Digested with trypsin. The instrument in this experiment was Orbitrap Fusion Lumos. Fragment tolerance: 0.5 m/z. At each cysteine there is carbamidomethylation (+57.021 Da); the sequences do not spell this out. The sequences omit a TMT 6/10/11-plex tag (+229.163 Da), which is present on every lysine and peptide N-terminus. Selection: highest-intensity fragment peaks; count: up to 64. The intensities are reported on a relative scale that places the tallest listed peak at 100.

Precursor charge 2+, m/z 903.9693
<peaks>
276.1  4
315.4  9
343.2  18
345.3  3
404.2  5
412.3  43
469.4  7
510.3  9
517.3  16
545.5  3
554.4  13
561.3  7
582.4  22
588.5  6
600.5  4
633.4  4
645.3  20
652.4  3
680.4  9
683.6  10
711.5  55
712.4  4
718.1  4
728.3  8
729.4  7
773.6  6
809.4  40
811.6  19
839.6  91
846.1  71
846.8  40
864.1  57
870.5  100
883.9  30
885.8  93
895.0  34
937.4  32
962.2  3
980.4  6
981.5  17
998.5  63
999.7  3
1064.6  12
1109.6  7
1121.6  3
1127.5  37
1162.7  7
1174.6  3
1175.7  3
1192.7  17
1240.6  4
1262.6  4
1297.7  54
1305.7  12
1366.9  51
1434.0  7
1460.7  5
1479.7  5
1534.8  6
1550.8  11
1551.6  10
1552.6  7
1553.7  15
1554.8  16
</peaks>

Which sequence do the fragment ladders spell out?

The 2+ precursor ion, m/z 903.9693, has neutral mass 1805.924 Da.

y series, C-terminal end first, starting from the mass of water plus a proton (19.018):
y2 276.1: +257.1 = a gap consistent with A + W, or C(+57.02) + P, or E + Q, or R + T
y3 404.2: +128.1 = Q
y4 517.3: +113.1 = L/I
y5 588.5: +71.2 = A
y6 645.3: +56.8 = G
y8 870.5: +225.2 = a gap consistent with P + Q
y9 998.5: +128.0 = Q
y10 1127.5: +129.0 = E
y11 1240.6: +113.1 = L/I
y12 1297.7: +57.1 = G
MH+ exceeds the last y ion by 509.2, corresponding to a gap, not read here

b series, N-terminal end first, starting from the mass of a proton (1.007):
b1 343.2: +342.2 = L/I with the terminal +229.16
b? 510.3: +167.1 = a gap, not read here
b? 680.4: +170.1 = a gap consistent with A + V, or G + L/I
b? 809.4: +129.0 = E
b? 937.4: +128.0 = Q
b? 1162.7: +225.3 = a gap consistent with P + Q

Sequence with mass gaps: L<167.1>GLEQ<225.3>GALQ<257.1>. L stands for leucine or isoleucine, which have the same mass.

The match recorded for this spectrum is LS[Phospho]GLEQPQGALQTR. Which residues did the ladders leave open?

167.1: S[Phospho], 166.998 by calculation
225.3: PQ, 225.111 by calculation
257.1: TR, 257.149 by calculation
Calculated mass 1805.924 Da; observed 1805.924 Da.

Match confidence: 0.99
Peak labels:
* 276.1 = y2
* 343.2 = b1
* 404.2 = y3
* 412.3 = b2-98
* 469.4 = b3-98
* 510.3 = b2
* 517.3 = y4
* 582.4 = b4-98
* 588.5 = y5
* 645.3 = y6
* 652.4 = a4
* 680.4 = b4
* 711.5 = b5-98
* 712.4 = b5-98 isotope
* 809.4 = b5
* 870.5 = y8
* 895.0 = precursor-18^2
* 937.4 = b6
* 981.5 = y9-17
* 998.5 = y9
* 999.7 = y9 isotope
* 1064.6 = b8-98
* 1109.6 = y10-18
* 1121.6 = b9-98
* 1127.5 = y10
* 1162.7 = b8
* 1192.7 = b10-98
* 1240.6 = y11
* 1262.6 = a10
* 1297.7 = y12
* 1305.7 = b11-98
* 1434.0 = b12-98
* 1534.8 = b13-98